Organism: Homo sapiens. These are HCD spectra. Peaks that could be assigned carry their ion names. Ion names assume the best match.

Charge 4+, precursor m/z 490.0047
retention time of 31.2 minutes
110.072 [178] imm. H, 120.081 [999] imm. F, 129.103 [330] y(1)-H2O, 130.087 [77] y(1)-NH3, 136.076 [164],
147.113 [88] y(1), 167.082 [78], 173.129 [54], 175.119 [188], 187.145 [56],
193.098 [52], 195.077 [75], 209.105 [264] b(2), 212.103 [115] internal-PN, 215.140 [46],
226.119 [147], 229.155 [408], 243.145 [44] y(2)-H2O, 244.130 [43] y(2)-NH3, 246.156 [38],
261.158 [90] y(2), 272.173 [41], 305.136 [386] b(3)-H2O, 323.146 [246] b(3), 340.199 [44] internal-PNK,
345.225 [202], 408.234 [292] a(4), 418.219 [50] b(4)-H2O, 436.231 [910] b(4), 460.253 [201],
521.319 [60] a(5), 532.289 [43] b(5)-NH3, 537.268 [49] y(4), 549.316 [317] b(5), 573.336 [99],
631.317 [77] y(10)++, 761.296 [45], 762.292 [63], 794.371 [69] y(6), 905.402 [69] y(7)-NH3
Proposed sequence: HANIIFPNKQEQEFNK
Chance of being right: 99%
Other possibilities: none
Modified residues: none
Chemical formula: C88H133N25O26
Precursor mass error: +2.2 ppm
Backbone bonds with an ion: 9 of 15
Protein: DNA polymerase epsilon catalytic subunit A (POLE, Q07864)
Observed mass: 1955.990 Da
Stretches of unproven order: H1-A2, P7-Q10, E11-Q12, E13-F14